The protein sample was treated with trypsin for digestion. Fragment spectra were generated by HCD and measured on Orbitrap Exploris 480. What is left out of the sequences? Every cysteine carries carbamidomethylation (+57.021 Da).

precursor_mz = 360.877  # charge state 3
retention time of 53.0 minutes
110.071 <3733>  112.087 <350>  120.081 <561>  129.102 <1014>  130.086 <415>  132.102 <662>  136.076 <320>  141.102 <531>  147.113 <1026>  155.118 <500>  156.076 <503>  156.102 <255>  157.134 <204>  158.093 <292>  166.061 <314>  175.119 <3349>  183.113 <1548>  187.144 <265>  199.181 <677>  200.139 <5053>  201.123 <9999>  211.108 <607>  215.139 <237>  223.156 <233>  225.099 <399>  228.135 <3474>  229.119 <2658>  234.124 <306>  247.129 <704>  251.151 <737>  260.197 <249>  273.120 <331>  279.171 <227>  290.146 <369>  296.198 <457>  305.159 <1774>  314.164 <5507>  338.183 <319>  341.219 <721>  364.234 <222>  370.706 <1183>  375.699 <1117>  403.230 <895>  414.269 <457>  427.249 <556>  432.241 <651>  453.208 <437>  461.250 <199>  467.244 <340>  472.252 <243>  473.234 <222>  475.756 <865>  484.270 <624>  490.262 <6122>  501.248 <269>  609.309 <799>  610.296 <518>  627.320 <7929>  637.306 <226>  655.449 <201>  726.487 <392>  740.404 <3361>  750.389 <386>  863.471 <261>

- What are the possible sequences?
  INLIHSLDR 99%

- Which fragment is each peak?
  110.071,H immonium
112.087,R-NH3 immonium
158.093,y1-NH3
175.119,y1
183.113,internal SL-H2O
200.139,a2
201.123,internal SL
211.108,b2-NH3
223.156,internal IH-CO
225.099,internal HS
228.135,b2
229.119,internal LD
251.151,internal IH
273.120,y2-NH3
290.146,y2
305.159,y5-H2O++
314.164,y5++
338.183,internal IHS
341.219,b3
364.234,internal LIH
370.706,y6++
403.230,y3
427.249,y7++
453.208,internal HSLD
472.252,y4-H2O
473.234,y4-NH3
475.756,y8-NH3++
484.270,y8++
490.262,y4
609.309,y5-H2O
610.296,y5-NH3
627.320,y5
740.404,y6

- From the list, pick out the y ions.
  y1, y2, y3, y4, y5, y6, y7 and y8.

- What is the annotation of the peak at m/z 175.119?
  Ion: y1. m/z: 175.119. Corresponds to the last residue (R), charge 1+.